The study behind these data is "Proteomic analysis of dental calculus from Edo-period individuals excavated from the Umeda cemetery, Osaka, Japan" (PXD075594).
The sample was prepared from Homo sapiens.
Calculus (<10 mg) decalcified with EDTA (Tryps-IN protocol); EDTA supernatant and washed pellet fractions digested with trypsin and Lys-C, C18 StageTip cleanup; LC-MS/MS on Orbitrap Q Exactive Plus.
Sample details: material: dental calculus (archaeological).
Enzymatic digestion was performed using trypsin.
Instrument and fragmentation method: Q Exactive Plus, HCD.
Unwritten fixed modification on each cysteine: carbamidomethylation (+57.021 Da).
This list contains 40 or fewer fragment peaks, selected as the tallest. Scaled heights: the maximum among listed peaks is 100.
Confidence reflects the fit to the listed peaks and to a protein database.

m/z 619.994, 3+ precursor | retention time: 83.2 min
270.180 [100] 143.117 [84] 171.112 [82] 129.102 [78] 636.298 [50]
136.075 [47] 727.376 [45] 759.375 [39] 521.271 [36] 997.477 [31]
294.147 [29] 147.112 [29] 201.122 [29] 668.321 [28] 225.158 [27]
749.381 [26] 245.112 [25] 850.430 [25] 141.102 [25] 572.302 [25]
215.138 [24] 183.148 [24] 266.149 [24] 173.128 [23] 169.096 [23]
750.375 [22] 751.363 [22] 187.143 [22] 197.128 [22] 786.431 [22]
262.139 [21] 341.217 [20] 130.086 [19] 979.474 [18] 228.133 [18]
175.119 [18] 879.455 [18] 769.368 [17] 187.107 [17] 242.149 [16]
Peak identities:
| m/z | ion |
|---|---|
| 129.102 | y1-18 |
| 130.086 | y1-17 |
| 141.102 | int(AP-28) |
| 143.117 | a2 |
| 147.112 | y1 |
| 169.096 | int(AP) |
| 171.112 | b2 |
| 187.143 | int(TL-28) |
| 197.128 | int(TL-18) |
| 215.138 | int(TL) |
| 228.133 | int(VQ) |
| 266.149 | int(APP) |
| 270.180 | b3 |
| 294.147 | y2 |
| 341.217 | b4 |
| 521.271 | y4 |
| 572.302 | y5-64 |
| 636.298 | y5 |
| 727.376 | y14-64(2+) |
| 749.381 | y6 |
| 750.375 | y14-18(2+) |
| 759.375 | y14(2+) |
| 786.431 | y7-64 |
| 850.430 | y7 |
| 979.474 | y8 |
Ranking:
* GLVAPPATTAETLDVQM(ox)K | 0.99
Modifications: oxidation on M17
Formula: C80H136N20O28S
Monoisotopic mass: 1856.9554 Da
Protein: Bactericidal permeability-increasing protein (BPI, P17213)
Species: Homo sapiens